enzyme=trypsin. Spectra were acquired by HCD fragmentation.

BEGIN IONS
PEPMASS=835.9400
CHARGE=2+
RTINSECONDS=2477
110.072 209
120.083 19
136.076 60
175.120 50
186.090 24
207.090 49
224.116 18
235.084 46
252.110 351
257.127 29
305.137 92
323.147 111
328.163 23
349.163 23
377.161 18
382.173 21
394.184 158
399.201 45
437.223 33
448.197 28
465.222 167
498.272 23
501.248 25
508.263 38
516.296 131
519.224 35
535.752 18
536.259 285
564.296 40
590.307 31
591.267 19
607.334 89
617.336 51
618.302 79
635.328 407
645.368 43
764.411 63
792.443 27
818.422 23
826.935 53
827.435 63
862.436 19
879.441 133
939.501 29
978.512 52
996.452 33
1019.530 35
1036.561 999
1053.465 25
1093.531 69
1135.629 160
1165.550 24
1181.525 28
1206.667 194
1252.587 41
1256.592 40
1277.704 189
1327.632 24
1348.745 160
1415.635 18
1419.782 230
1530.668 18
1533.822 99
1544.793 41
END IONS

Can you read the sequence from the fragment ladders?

A precursor at m/z 835.9400 with charge 2+ means a neutral mass of 1669.865 Da.

y series | from C-terminus | start H2O + H+ (19.018):
y1 175.120: +156.102 = R
y? 645.368: +470.248 = an unassigned stretch
y? 792.443: +147.075 = F
y? 939.501: +147.058 = F
y? 1036.561: +97.060 = P
y? 1135.629: +99.068 = V
y? 1206.667: +71.038 = A
y? 1277.704: +71.037 = A
y? 1348.745: +71.041 = A
y? 1419.782: +71.037 = A
y? 1533.822: +114.040 = N
From the final y ion to the full peptide (MH+): 137.05 = H

We read the b series from the N-terminus, starting from a proton (1.007):
b2 252.110: +251.103 = maybe H + N; order not shown
b3 323.147: +71.037 = A
b4 394.184: +71.037 = A
b5 465.222: +71.038 = A
b6 536.259: +71.037 = A
b7 635.328: +99.069 = V

Combined: HNAAAAVPFF<470.248>R. These steps give only the mass of each gap.

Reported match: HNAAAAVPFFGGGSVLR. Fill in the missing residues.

Gap 470.248 -> GGGSVL (470.249)
The whole peptide comes to 1669.869 Da, against 1669.865 measured.

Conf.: near certain
Matched peaks: 110.072 immonium H | 120.083 immonium F | 175.120 y1 | 186.090 NA internal | 224.116 a2 | 235.084 b2-NH3 | 252.110 b2 | 257.127 NAA internal | 305.137 b3-H2O | 323.147 b3 | 328.163 NAAA internal | 377.161 b4-NH3 | 394.184 b4 | 437.223 a5 | 448.197 b5-NH3 | 465.222 b5 | 508.263 a6 | 536.259 b6 | 607.334 a7 | 618.302 b7-NH3 | 635.328 b7 | 645.368 y7 | 792.443 y8 | 826.935 prec-H2O²⁺ | 827.435 prec-NH3²⁺ | 939.501 y9 | 1019.530 y10-NH3 | 1036.561 y10 | 1135.629 y11 | 1206.667 y12 | 1277.704 y13 | 1348.745 y14 | 1419.782 y15 | 1533.822 y16